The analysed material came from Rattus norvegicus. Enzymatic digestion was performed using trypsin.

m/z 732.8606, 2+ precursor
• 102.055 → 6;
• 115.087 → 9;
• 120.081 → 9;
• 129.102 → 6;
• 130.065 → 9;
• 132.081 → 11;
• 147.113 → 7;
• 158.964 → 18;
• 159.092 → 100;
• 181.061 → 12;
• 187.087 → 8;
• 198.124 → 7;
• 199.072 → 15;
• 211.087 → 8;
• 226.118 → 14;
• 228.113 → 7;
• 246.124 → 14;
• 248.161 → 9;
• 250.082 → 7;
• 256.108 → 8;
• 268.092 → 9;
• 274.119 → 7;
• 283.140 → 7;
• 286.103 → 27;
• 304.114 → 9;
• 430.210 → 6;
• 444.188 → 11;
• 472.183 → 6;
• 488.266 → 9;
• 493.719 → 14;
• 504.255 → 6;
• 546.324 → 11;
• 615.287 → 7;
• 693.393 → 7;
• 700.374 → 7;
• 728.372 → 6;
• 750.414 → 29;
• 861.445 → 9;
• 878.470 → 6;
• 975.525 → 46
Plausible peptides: {"ESSWPQGFGQLTK": "99%"}
Calculated monoisotopic mass: 1463.7045 Da | Mass error: +1.5 ppm | Intensity explained: 73% | Cleavages seen: 8 of 12 | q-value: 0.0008 | Precursor neutral mass: 1463.707 Da | Order taken from the database: E1-S3, G9-L11
Marked peaks: 159.092 (imm(W)); 975.525 (y9); 750.414 (y7); 286.103 (b3-H2O); 199.072 (b2-H2O); 246.124 (SW-CO internal); 226.118 (PQ internal); 546.324 (y5); 120.081 (imm(F)); 304.114 (b3); 861.445 (y8-NH3); 248.161 (y2); 488.266 (y9++); 256.108 (SW-H2O internal); 615.287 (PQGFGQ internal); 283.140 (PQG internal); 693.393 (y6); 274.119 (SW internal); 198.124 (PQ-CO internal); 147.113 (y1); 102.055 (a1); 430.210 (PQGF internal); 878.470 (y8); 472.183 (b4-H2O); 129.102 (y1-H2O)